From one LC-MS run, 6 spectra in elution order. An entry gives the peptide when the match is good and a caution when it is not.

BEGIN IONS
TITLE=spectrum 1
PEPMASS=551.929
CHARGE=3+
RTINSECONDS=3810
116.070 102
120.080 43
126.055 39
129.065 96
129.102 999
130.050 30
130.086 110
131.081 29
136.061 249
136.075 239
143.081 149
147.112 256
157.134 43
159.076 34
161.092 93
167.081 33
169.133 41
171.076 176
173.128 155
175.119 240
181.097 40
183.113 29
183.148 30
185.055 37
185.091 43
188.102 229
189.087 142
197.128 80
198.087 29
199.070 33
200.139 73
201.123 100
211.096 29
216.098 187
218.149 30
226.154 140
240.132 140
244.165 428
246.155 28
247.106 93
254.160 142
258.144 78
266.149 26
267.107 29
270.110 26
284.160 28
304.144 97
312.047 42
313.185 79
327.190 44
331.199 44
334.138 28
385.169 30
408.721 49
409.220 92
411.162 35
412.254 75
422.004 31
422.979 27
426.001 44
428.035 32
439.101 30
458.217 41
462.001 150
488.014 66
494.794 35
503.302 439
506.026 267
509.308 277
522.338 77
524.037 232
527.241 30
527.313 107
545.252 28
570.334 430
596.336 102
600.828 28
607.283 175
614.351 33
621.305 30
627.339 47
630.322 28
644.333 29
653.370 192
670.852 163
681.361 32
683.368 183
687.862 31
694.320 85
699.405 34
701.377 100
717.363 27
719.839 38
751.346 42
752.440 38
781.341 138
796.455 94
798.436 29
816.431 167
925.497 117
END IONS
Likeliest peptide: NTSAEKELSSPVS[+79.9663]PK
Confidence in the match: 98%
Labelled peaks: [(129.102, "y1-H2O"), (244.165, "y2"), (509.308, "y5-H3PO4"), (147.112, "y1"), (188.102, "a2"), (216.098, "b2"), (683.368, "y7-H3PO4"), (607.283, "y5"), (670.852, "y13-H3PO4(2+)"), (226.154, "y2-H2O"), (781.341, "y7"), (925.497, "y9-H3PO4"), (130.086, "y1-NH3"), (596.336, "y6-H3PO4"), (304.144, "y5(2+)"), (796.455, "y8-H3PO4"), (247.106, "y4-NH3(2+)"), (694.320, "y6"), (313.185, "y3-H3PO4"), (412.254, "y4-H3PO4"), (627.339, "y12-H3PO4(2+)"), (719.839, "y13(2+)"), (411.162, "y3"), (199.070, "b2-NH3"), (198.087, "b2-H2O"), (284.160, "internal-SPV"), (266.149, "internal-SPV-H2O")]

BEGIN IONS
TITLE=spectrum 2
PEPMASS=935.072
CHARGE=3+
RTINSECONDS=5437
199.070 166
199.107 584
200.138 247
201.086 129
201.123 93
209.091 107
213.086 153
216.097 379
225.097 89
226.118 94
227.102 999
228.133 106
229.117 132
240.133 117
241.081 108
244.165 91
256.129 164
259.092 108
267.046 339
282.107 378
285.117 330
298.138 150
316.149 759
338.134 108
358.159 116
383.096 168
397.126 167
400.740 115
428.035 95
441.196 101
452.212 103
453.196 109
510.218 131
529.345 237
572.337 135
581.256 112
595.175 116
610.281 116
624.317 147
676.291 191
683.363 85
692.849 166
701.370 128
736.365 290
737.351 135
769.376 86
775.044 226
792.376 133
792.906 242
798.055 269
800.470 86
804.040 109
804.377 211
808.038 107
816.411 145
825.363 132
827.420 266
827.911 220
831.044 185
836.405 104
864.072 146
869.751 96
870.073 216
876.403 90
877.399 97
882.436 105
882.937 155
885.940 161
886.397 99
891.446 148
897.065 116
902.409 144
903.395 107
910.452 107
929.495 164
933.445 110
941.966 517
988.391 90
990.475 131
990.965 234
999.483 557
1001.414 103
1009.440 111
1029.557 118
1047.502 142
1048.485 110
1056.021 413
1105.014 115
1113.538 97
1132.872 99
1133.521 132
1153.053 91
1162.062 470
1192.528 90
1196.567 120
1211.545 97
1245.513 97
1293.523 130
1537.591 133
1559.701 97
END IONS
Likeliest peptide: TNS[+79.9663]PDLDTQS[+79.9663]LSHSSGTDRDLLQR
Confidence in the match: 99%
Labelled peaks: [(999.483, "y18-H3PO4(2+)"), (941.966, "y17-H3PO4(2+)"), (1162.062, "y21-H3PO4(2+)"), (1056.021, "y19-H3PO4(2+)"), (216.097, "b2"), (285.117, "b3-H3PO4"), (736.365, "y13(2+)"), (827.420, "y15-H3PO4(2+)"), (792.906, "y14(2+)"), (529.345, "y4"), (990.965, "y17(2+)"), (383.096, "b3"), (199.070, "b2-NH3"), (692.849, "y12(2+)"), (891.446, "y16-H3PO4(2+)"), (624.317, "y11(2+)"), (902.409, "precursor-H3PO4(3+)"), (610.281, "b6-H3PO4"), (595.175, "b5"), (400.740, "y6(2+)"), (1105.014, "y19(2+)"), (441.196, "internal-PDLD"), (1113.538, "y20-H3PO4(2+)"), (876.403, "y15(2+)"), (800.470, "y6")]

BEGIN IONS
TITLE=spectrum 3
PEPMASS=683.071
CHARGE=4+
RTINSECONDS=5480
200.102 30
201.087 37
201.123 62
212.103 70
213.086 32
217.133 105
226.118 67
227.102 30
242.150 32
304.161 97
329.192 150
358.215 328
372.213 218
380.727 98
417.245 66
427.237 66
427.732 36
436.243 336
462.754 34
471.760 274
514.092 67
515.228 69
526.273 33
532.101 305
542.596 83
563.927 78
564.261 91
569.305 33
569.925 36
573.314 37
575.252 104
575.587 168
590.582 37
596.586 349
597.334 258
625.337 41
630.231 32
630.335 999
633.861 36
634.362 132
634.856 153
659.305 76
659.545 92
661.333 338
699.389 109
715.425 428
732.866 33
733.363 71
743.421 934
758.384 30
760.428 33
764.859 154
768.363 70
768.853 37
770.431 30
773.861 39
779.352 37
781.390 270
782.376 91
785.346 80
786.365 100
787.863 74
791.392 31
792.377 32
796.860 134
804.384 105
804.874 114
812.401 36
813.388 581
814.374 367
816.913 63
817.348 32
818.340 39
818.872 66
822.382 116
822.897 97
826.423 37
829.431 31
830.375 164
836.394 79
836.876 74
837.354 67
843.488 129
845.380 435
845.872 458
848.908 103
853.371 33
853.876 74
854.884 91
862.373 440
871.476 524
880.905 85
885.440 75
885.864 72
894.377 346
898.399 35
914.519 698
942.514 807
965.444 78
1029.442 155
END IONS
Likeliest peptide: TARPFGIQAPGGTSQM[+15.9949]ERS[+79.9663]PM[+15.9949]LER
Confidence in the match: 40%
Lower-ranked matches: TARPFGIQAPGGTS[+79.9663]QM[+15.9949]ERSPM[+15.9949]LER 25%; TARPFGIQAPGGT[+79.9663]SQM[+15.9949]ERSPM[+15.9949]LER 20%
Labelled peaks for the leading candidate: [(630.335, "b6"), (743.421, "b7"), (942.514, "b9"), (914.519, "a9"), (871.476, "b8"), (862.373, "y15-CH4SO(2+)"), (845.380, "y15-H3PO4(2+)"), (715.425, "a7"), (596.586, "y15(3+)"), (894.377, "y15(2+)"), (661.333, "y5"), (436.243, "b8(2+)"), (471.760, "b9(2+)"), (597.334, "y5-CH4SO"), (372.213, "b7(2+)"), (329.192, "b3"), (796.860, "y14-H3PO4(2+)"), (843.488, "a8"), (304.161, "y2"), (880.905, "y16-H3PO4(2+)"), (885.864, "y15-NH3(2+)"), (212.103, "internal-PGG"), (226.118, "internal-APG"), (427.237, "b8-H2O(2+)"), (417.245, "y3"), (573.314, "b5"), (427.732, "b8-NH3(2+)"), (462.754, "b9-H2O(2+)"), (242.150, "internal-IQ"), (200.102, "internal-QA")]

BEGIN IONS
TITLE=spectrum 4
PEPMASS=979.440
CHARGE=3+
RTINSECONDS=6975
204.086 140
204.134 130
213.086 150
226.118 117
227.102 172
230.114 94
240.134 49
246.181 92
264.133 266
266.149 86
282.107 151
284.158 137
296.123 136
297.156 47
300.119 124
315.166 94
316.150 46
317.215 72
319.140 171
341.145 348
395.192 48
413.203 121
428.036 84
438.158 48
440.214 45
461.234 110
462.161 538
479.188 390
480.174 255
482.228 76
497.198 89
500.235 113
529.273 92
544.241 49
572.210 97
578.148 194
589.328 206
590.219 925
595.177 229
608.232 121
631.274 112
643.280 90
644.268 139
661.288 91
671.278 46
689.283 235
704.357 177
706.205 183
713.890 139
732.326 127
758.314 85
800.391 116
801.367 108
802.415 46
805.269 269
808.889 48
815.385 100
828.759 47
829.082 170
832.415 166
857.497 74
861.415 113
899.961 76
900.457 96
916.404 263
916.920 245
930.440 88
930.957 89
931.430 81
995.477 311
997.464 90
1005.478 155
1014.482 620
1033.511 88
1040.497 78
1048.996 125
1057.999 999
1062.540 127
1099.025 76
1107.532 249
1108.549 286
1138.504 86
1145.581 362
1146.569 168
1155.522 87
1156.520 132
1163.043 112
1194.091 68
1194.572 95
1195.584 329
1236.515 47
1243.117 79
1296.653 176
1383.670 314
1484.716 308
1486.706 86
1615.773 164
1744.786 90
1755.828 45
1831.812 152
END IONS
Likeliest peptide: QSS[+79.9663]PDQVSPVSEMTSTSLYQDKQEGK
Confidence in the match: 65%
Lower-ranked matches: QS[+79.9663]SPDQVSPVSEMTSTSLYQDKQEGK 25%
Labelled peaks for the leading candidate: [(1057.999, "y19(2+)"), (1014.482, "y18(2+)"), (341.145, "internal-PDQ"), (1195.584, "y10"), (1383.670, "y12"), (995.477, "y8"), (1484.716, "y13"), (1108.549, "y9"), (805.269, "b7-NH3"), (1107.532, "y20(2+)"), (595.177, "b5"), (589.328, "y5"), (578.148, "b5-NH3"), (706.205, "b6-NH3"), (704.357, "y6"), (1296.653, "y11"), (832.415, "y7"), (1615.773, "y14"), (1005.478, "y18-H2O(2+)"), (1831.812, "y16"), (284.158, "internal-VSP"), (204.134, "y2"), (1048.996, "y19-H2O(2+)"), (413.203, "internal-PVSE"), (1163.043, "y21-NH3(2+)"), (461.234, "y4"), (815.385, "y7-NH3"), (315.166, "y3-H2O"), (1744.786, "y15"), (497.198, "b5-H3PO4"), (266.149, "internal-VSP-H2O"), (1099.025, "y20-NH3(2+)"), (544.241, "internal-PVSEM"), (316.150, "y3-NH3"), (440.214, "internal-PDQV")]

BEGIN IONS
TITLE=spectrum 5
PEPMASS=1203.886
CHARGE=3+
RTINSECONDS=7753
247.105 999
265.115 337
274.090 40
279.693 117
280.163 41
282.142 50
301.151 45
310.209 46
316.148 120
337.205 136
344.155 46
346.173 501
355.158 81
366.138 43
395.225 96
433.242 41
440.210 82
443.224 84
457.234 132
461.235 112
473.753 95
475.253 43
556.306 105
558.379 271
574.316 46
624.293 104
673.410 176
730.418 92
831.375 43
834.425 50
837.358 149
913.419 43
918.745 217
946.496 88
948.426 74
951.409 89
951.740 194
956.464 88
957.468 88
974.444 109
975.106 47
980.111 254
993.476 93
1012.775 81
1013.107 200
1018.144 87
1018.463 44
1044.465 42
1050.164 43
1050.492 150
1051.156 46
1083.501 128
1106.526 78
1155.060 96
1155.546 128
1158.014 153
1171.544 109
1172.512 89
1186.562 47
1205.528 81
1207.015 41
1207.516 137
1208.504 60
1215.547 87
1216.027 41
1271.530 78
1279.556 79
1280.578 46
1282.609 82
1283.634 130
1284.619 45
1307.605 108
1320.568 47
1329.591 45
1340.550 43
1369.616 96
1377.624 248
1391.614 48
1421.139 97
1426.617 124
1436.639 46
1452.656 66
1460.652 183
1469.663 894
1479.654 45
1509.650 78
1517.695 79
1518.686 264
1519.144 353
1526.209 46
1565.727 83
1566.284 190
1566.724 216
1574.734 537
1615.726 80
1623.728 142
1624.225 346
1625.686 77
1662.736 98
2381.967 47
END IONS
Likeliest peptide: YTVPLPSPVQDSENLSGESGS[+79.9663]FYEGTDDKVRR
Confidence in the match: 25%
Lower-ranked matches: YTVPLPSPVQDSENLSGES[+79.9663]GSFYEGTDDKVRR 25%; YTVPLPSPVQDSENLS[+79.9663]GESGSFYEGTDDKVRR 20%; YTVPLPSPVQDS[+79.9663]ENLSGESGSFYEGTDDKVRR 20%
Labelled peaks for the leading candidate: [(247.105, "b2-H2O"), (1469.663, "y27-H3PO4(2+)"), (1574.734, "y29-H3PO4(2+)"), (346.173, "b3-H2O"), (1624.225, "y29(2+) M+1"), (265.115, "b2"), (558.379, "y4"), (1377.624, "y25-H3PO4(2+)"), (673.410, "y5"), (1158.014, "y21-H3PO4(2+)"), (1623.728, "y29(2+)"), (337.205, "y5(2+)"), (1426.617, "y25(2+)"), (279.693, "y4(2+)"), (461.235, "b4"), (556.306, "b5-H2O"), (624.293, "internal-PSPVQD"), (1421.139, "y26-H3PO4(2+)"), (395.225, "internal-PLPS"), (473.753, "y8(2+)"), (946.496, "y8"), (1215.547, "y22-H3PO4(2+)"), (443.224, "b4-H2O"), (440.210, "internal-PVQD"), (1279.556, "y23-H3PO4(2+)"), (1509.650, "y27-H2O(2+)"), (282.142, "internal-PSP"), (310.209, "internal-VPL"), (1526.209, "y28-H3PO4(2+)"), (574.316, "b5"), (1284.619, "b12"), (1207.015, "y21(2+)"), (433.242, "a4")]

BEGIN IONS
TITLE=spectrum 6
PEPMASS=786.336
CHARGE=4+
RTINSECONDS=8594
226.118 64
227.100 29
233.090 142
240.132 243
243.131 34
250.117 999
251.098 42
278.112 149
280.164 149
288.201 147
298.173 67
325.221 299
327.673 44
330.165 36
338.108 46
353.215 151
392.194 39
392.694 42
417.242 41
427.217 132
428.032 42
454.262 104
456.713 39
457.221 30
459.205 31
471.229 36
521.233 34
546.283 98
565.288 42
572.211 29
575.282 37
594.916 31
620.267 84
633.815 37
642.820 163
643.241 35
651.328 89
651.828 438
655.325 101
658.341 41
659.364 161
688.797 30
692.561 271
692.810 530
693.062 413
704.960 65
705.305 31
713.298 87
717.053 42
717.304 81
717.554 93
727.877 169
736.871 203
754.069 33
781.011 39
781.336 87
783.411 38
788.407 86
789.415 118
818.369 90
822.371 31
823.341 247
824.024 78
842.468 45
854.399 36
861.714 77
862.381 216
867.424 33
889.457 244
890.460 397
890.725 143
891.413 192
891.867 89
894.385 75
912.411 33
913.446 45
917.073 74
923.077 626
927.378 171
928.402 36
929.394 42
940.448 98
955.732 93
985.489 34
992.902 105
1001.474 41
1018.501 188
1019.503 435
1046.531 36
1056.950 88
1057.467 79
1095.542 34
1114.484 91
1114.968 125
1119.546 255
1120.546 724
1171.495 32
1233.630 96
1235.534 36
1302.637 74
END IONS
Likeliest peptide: NYPSLELDKMAHGYGEES[+79.9663]EEERGHER
Confidence in the match: 98%
Labelled peaks: [(250.117, "a2"), (823.341, "y14-H3PO4(2+)"), (927.378, "y16-H3PO4(2+)"), (278.112, "b2"), (280.164, "internal-PSL-H2O"), (427.217, "internal-PSLE"), (992.902, "y17-H3PO4(2+)"), (655.325, "internal-PSLELD"), (717.554, "y24(4+) M+2"), (955.732, "y24(3+)"), (1114.484, "y19-H3PO4(2+)"), (891.867, "y15-H3PO4(2+)"), (1056.950, "y18-H3PO4(2+)"), (713.298, "y12-H3PO4(2+)"), (620.267, "y10-H3PO4(2+)"), (717.304, "y24(4+) M+1"), (894.385, "y22(3+)"), (298.173, "internal-PSL"), (327.673, "y5(2+)"), (717.053, "y24(4+)"), (392.194, "y6(2+)"), (456.713, "y7(2+)"), (575.282, "b5"), (1235.534, "y21-H3PO4(2+)"), (330.165, "internal-SLE"), (521.233, "y8(2+)"), (912.411, "y7")]

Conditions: Species in the dataset: Macaca mulatta and Rattus norvegicus. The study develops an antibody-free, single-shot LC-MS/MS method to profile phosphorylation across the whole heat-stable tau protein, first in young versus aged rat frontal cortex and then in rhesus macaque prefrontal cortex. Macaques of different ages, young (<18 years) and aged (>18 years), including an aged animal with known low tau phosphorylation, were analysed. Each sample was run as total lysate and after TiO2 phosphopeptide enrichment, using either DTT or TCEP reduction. Experimental condition: material: dorsolateral prefrontal cortex; time: 25.3 years of age; age group: aged; extract: heat-stable fraction, TiO2 phosphopeptide enrichment. Proteins were digested with trypsin. Acquisition was done on Q Exactive.